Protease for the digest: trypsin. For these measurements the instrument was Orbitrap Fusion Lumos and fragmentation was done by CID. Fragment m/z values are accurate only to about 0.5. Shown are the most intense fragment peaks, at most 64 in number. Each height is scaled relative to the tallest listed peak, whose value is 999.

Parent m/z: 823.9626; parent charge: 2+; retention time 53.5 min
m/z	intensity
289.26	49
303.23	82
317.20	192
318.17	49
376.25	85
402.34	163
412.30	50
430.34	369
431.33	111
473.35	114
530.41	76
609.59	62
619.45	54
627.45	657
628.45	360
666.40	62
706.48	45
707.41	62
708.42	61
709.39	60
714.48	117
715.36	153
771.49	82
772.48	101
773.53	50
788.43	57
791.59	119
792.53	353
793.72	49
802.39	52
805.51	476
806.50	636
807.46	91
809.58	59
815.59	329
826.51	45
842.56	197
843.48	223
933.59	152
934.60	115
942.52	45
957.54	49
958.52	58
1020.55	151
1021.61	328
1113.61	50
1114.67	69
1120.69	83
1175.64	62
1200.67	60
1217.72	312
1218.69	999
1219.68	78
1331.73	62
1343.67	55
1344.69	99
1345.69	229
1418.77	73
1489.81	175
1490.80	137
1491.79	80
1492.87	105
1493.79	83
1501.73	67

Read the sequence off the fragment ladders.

The precursor at m/z 823.9626, charge 2+, has a neutral mass of 1645.911 Da.

y series, C-terminal end first, starting from the mass of water plus a proton (19.018):
y1 376.25: +357.23 = K(+229.16)
y2 473.35: +97.10 = P
y3 530.41: +57.06 = G
y4 627.45: +97.04 = P
y5 714.48: +87.03 = S
y6 842.56: +128.08 = Q
y7 957.54: +114.98 = D
y8 1120.69: +163.15 = Y
y9 1217.72: +97.03 = P
The last y ion falls 429.20 short of MH+, which corresponds to a gap that may be A + E, or L/I + S, or T + V, after taking off the terminal +229.16 (this step gives no order)

b fragments, read from the N-terminus, starting with one proton (1.007):
b1 317.20: +316.19 = S with the terminal +229.16
b2 430.34: +113.14 = L/I
b 805.51: +375.17 = a stretch of undetermined residues
b 933.59: +128.08 = Q
b 1020.55: +86.96 = S

Result: [TMT6plex]-SIPYDQSPGPK[TMT6plex], 1645.908 Da (calculated). Telling L from I takes more than these masses.

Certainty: 0.99
Interpreted peaks: y1 +K[TMT6plex] 376.25, y2 +P 473.35, y3 +G 530.41, y4 +P 627.45, y5 +S 714.48, y6 +Q 842.56, y7 +D 957.54, y8 +Y 1120.69, y9 +P 1217.72, b1 +[TMT6plex]-S 317.20, b2 +I 430.34, b5 +PYD 805.51, b6 +Q 933.59, b7 +S 1020.55, y9-NH3 1200.67, b2-H2O 412.30, b5-NH3 788.43, a1 289.26, a2 402.34, b2 13C 431.33, y4 13C 628.45, b6 13C 934.60